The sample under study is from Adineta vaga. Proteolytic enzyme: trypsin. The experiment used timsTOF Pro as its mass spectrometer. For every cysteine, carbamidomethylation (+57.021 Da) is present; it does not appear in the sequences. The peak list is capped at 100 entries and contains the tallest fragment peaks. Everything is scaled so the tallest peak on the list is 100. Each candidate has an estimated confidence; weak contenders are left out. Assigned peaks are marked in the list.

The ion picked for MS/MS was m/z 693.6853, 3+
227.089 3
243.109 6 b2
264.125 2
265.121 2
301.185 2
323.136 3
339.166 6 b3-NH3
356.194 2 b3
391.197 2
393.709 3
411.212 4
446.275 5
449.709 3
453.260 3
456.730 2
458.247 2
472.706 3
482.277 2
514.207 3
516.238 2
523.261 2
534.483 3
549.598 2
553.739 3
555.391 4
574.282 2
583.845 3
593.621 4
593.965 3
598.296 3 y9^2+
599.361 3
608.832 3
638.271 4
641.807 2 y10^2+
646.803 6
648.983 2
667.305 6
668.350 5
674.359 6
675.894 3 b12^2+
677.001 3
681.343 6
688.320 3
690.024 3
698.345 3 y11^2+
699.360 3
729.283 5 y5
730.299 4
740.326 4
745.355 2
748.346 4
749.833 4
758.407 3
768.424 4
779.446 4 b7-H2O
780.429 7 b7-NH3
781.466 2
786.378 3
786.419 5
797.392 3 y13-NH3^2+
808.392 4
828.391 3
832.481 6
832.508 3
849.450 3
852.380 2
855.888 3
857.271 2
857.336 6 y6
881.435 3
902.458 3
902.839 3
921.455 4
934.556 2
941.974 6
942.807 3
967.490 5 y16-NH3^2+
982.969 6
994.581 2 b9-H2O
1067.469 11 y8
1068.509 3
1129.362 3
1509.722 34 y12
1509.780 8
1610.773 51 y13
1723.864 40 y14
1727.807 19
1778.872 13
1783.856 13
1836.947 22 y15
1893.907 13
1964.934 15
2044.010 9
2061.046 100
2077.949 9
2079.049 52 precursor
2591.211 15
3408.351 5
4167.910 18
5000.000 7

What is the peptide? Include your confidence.
QNILTNLSKPLQCSCFR [99%]
Further peaks fit a co-eluting peptide: IADPSFDHSGVLTEYVATR [z=3] - 446.275 y4 | 1778.872 y16 | 1893.907 y17 | 1964.934 y18